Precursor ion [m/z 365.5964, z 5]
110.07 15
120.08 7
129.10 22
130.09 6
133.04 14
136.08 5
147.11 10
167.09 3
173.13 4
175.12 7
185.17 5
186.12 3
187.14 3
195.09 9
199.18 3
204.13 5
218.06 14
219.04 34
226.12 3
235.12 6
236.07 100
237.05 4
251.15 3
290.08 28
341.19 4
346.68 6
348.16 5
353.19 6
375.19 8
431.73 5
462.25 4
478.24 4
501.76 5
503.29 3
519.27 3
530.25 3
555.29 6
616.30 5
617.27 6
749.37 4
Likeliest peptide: DKPHLNVGTIGHVDHGK
Conf.: 0.99
Modifications: none
Theoretical neutral mass: 1822.9438 Da
Mass error: +1.0 ppm
Share of listed intensity explained: 30%
Bonds covered: 9 of 16
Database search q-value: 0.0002
Precursor neutral mass: 1822.946 Da
Fragment annotation: y1-H2O+ = 129.10, immonium H = 110.07, y1+ = 147.11, y7++ = 375.19, b6++ = 353.19, y6++ = 346.68, y1-NH3+ = 130.09, y5+ = 555.29, y8++ = 431.73, y2+ = 204.13, y10-H2O++ = 501.76, y7+ = 749.37, b4+ = 478.24, y3+ = 341.19, PHLN internal = 462.25, y2-H2O+ = 186.12, b2-H2O+ = 226.12

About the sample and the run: Conditions of this sample: organism: Gallus gallus; fraction: high-pH fraction 7. Cleavage enzyme: trypsin. Data were collected with HCD fragmentation on Q Exactive.